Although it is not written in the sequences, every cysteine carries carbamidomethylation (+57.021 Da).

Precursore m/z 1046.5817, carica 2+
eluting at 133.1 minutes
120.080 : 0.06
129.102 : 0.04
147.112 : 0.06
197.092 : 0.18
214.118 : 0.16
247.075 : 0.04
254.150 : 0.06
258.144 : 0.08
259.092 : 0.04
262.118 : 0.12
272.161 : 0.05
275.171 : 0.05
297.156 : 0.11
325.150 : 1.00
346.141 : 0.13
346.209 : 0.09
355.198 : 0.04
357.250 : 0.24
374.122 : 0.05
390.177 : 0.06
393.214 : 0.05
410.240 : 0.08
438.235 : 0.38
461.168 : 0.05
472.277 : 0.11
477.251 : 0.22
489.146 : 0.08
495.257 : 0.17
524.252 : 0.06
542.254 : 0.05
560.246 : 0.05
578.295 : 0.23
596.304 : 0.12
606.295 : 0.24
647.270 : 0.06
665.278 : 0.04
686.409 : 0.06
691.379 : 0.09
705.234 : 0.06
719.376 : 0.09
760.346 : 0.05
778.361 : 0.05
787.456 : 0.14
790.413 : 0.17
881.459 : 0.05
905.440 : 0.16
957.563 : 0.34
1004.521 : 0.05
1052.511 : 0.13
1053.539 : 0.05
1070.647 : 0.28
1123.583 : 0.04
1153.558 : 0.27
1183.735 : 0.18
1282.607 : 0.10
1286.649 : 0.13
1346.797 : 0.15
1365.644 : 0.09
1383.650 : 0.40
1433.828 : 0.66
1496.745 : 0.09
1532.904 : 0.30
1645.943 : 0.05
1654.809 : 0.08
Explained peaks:
147.112  y1
357.250  y3
472.277  y4
686.409  y6
787.456  y7
957.563  y9
1070.647  y10
1183.735  y11
1346.797  y12
1433.828  y13
1532.904  y14
129.102  y1-H2O
542.254  b7-H2O
254.150  internal GIT-H2O
258.144  internal GSL
272.161  internal GIT
Candidate sequences:
1) GSSAGSLVSYLLGITTIDPIK - 99%
PTMs: none
Calculated mass: 2091.1463 Da
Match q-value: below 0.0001
From protein: DNA polymerase III subunit alpha (dnaE, P63979)
Protein positions: 309-329
Organism: Staphylococcus aureus
Observed mass: 2091.149 Da

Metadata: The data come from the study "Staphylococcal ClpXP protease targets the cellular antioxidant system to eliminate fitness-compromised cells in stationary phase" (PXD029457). Sample organism: Staphylococcus aureus. Peptides were produced with trypsin as the protease. The instrument used was Orbitrap Fusion Lumos.